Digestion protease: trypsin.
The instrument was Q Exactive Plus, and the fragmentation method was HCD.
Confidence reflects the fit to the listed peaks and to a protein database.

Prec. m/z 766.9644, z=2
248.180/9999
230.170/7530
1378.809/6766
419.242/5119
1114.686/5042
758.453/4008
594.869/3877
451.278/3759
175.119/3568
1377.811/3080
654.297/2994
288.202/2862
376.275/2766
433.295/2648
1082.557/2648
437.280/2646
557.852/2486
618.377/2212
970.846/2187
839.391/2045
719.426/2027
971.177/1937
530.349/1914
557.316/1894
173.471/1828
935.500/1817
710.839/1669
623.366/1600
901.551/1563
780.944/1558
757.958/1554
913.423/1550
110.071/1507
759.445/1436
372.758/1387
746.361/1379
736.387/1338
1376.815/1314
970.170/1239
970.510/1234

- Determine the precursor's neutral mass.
  A neutral mass of 1531.914 Da follows from (m/z − 1.00728) × 2.

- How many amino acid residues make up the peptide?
  9 residues.

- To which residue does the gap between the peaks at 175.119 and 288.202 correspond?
  The spacing of 113.083 matches leucine or isoleucine (L/I), whose residue mass is 113.084.

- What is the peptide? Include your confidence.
  #1 [+229.1629]-DK[+229.1629]IIADMIR (confidence 99%)

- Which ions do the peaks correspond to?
  y_1 (175.119), y_2 (288.202), y_3 (419.242), y_8^2 (594.869), b_6 (1114.686), b_7^2 (623.366), prec-H2O^2 (757.958), prec-NH3^2 (758.453), tag ion (230.170)

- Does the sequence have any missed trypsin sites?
  1, C-terminal to K2.

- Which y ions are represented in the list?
  y1, y2, y3 and y8.

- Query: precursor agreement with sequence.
  The theoretical value, m/z 766.9654, yields a relative error of -1.3 ppm.